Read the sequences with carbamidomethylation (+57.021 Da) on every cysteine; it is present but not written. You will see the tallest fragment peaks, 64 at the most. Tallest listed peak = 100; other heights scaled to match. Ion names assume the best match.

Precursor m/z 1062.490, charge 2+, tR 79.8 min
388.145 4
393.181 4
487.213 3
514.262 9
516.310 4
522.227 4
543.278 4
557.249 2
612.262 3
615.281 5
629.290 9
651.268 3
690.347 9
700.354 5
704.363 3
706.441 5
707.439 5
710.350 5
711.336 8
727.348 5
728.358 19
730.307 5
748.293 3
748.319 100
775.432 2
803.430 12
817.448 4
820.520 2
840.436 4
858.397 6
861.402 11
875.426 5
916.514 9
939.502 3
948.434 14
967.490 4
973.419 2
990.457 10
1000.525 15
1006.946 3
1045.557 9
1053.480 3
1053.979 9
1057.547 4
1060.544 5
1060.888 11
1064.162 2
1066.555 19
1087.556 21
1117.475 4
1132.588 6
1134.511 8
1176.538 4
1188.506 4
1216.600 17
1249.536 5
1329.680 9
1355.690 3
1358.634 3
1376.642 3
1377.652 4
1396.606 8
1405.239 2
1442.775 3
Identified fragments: 393.18 = y3, 522.23 = y4, 651.27 = y5, 748.32 = y6, 861.40 = y7, 948.43 = y8, 1134.51 = y9, 1249.54 = y10, 1396.61 = y11, 514.26 = b5, 629.29 = b6, 728.36 = b7, 875.43 = b8, 990.46 = b9, 1176.54 = b10, 1376.64 = b12, 730.31 = y6-H2O, 1117.48 = y9-NH3, 612.26 = b6-NH3, 710.35 = b7-H2O, 711.34 = b7-NH3, 858.40 = b8-NH3, 973.42 = b9-NH3, 1358.63 = b12-H2O, 1053.48 = prec-H2O 2+, 1053.98 = prec-NH3 2+, 388.15 = int SNAD, 1377.65 = b12 M+1
Rank 1: LQSNADVFDWSIPEEDMK
Assignment confidence: 99%
Mods: none; Molecular formula: C93H138N22O33S; Matched intensity: 54%; Backbone bonds with an ion: 11 of 17; Residues the ladder does not order: L1-A5, D16-K18

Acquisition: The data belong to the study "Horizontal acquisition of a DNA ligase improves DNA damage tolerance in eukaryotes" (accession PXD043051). Organism: Adineta vaga. The sample: material: whole animal soluble protein extract. Peptides were produced with trypsin as the protease. Spectra were acquired on timsTOF Pro.